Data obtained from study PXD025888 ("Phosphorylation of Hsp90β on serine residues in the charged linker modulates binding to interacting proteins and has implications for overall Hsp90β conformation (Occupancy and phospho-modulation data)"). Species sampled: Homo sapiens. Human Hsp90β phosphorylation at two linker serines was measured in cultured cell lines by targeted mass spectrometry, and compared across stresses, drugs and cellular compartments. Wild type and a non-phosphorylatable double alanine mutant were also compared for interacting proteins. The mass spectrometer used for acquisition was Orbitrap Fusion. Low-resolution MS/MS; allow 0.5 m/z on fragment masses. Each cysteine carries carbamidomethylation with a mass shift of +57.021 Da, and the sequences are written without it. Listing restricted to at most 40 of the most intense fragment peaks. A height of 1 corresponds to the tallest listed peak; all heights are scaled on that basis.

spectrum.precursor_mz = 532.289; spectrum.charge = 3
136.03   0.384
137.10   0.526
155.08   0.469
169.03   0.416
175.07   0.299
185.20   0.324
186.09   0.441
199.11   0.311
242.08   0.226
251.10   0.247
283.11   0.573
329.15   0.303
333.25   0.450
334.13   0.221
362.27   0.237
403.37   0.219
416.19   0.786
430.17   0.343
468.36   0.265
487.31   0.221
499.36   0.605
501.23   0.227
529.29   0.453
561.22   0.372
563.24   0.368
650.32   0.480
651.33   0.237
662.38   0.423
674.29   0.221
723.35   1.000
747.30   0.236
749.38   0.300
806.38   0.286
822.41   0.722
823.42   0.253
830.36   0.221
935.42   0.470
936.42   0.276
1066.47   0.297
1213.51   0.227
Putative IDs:
1. VPGQFMLVGHLSSSK[Label:13C(6)15N(2)] 0.99
Intensity explained: 52% | Taxon: Homo sapiens | Measured neutral mass: 1593.845 Da
Interpreted peaks: y1-H2O 137.10; y1 155.08; a2 169.03; y2 242.08; y3 329.15; y7^2 362.27; y4 416.19; y9^2 468.36; y14^3 499.36; a5 501.23; y5 529.29; y7 723.35; y8 822.41; y8+i 823.42; y9 935.42; y9+i 936.42; b10 or y10 1066.47; y11 1213.51